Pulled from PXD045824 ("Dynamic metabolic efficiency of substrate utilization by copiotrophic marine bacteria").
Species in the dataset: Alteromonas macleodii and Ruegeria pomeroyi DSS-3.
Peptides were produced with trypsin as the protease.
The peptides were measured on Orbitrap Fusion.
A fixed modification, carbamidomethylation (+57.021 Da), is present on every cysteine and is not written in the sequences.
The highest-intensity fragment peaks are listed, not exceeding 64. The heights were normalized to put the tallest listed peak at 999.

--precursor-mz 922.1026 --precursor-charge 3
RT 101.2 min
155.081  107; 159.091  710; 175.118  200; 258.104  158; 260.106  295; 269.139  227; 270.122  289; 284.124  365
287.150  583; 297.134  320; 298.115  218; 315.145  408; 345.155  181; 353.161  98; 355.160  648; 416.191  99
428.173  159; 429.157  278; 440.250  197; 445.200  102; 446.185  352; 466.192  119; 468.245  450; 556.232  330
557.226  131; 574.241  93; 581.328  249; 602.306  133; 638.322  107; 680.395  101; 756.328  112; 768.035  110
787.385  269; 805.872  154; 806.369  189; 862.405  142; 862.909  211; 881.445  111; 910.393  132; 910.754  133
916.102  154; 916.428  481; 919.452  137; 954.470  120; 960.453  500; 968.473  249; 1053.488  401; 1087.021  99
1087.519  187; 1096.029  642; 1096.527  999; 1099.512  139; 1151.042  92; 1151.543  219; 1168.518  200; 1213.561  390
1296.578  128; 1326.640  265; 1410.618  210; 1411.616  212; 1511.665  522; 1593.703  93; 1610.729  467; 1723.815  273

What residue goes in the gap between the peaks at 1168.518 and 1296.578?
For a gap of 128.060, the match is glutamine (Q), with residue mass 128.059.

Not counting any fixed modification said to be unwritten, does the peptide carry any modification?
No, none.

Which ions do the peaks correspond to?
y(1) = 175.118; y(5) = 602.306; y(7) = 787.385; y(8) = 916.428; y(9) = 1053.488; y(10) = 1168.518; y(11) = 1296.578; y(12) = 1410.618; y(13) = 1511.665; y(13)^2 = 756.328; y(14) = 1610.729; y(14)^2 = 805.872; y(15) = 1723.815; y(15)^2 = 862.405; y(17)^2 = 954.470; y(20)^2 = 1096.029; b(2) = 315.145; b(3) = 446.185; b(4) = 574.241; y(14)-NH3 = 1593.703; y(20)-H2O^2 = 1087.021; y(20)-NH3^2 = 1087.519; y(21)-H2O^2 = 1151.042; y(21)-NH3^2 = 1151.543; b(2)-H2O = 297.134; b(2)-NH3 = 298.115; b(3)-H2O = 428.173; b(3)-NH3 = 429.157; b(4)-H2O = 556.232; b(4)-NH3 = 557.226; b(8)-H2O = 910.393; a(2) = 287.150; precursor-H2O^3 = 916.102; internal-PG = 155.081; internal-MQ = 260.106; internal-PGE = 284.124; internal-PGEA = 355.160; internal-PGEAI = 468.245; internal-PGEAII = 581.328; immonium W = 159.091; y(14)^2 iso1 = 806.369; y(15)^2 iso1 = 862.909; y(20)^2 iso1 = 1096.527; y(12) iso1 = 1411.616

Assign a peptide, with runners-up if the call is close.
- QWMQPGEAIIVTNQDHEANSGPWR, 99%
Probable second peptide in the scan: SSSAWLNMSSGVYTAQR [z=2] - y(5) = 638.322; y(8) = 881.445; y(11) = 1213.561; y(12) = 1326.640